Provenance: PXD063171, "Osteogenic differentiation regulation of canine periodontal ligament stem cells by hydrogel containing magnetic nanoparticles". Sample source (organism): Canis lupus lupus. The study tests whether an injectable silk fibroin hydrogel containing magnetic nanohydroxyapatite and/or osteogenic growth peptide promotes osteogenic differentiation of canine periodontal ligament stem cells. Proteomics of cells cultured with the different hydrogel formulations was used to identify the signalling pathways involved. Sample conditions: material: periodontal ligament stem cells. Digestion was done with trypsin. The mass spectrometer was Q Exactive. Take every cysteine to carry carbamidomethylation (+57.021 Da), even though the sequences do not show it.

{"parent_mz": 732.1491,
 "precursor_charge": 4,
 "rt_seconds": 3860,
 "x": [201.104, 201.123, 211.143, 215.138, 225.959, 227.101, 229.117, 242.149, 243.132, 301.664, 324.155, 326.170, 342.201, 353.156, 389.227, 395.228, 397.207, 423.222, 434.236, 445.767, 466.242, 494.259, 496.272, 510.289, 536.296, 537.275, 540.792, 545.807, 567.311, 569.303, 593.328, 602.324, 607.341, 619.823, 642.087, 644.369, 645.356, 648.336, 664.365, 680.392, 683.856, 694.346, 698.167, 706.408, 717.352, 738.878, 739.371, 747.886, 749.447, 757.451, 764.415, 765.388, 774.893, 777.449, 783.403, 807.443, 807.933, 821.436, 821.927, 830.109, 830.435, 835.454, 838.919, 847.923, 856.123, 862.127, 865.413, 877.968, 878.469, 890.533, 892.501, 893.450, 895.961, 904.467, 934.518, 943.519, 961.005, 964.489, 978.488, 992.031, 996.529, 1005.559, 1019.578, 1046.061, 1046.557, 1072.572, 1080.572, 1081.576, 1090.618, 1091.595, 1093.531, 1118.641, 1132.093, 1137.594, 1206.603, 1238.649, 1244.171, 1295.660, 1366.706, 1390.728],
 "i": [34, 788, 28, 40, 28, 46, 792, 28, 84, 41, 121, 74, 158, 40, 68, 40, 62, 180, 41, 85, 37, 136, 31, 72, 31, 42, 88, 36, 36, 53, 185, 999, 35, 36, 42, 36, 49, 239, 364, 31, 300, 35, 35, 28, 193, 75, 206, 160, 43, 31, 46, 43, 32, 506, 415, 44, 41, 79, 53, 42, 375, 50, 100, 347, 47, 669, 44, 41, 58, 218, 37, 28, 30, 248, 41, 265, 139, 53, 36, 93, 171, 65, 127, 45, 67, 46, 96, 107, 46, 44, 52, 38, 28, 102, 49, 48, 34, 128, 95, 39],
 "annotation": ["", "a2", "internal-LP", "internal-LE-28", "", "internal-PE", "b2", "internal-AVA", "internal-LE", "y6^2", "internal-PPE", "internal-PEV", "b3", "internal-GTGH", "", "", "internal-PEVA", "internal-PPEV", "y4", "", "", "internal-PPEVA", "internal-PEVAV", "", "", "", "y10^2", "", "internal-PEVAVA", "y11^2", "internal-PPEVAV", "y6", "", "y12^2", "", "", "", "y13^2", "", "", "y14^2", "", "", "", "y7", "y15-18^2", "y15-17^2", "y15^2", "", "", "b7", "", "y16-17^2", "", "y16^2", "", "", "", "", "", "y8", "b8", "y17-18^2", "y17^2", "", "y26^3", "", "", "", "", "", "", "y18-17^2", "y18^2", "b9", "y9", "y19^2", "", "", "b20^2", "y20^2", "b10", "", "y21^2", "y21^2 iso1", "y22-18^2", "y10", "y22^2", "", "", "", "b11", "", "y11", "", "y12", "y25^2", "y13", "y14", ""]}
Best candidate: DLLPPEVAVALLEAQAGTGHIIDPATSAR, 0.99
Monoisotopic mass: 2924.5607 Da
Precursor error: +2.2 ppm
Intensity explained: 76%
Bond coverage: 21 of 28
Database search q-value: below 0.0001
Protein match: Plectin (PLEC, A0A8I3N0L9)
Protein positions: 3126-3154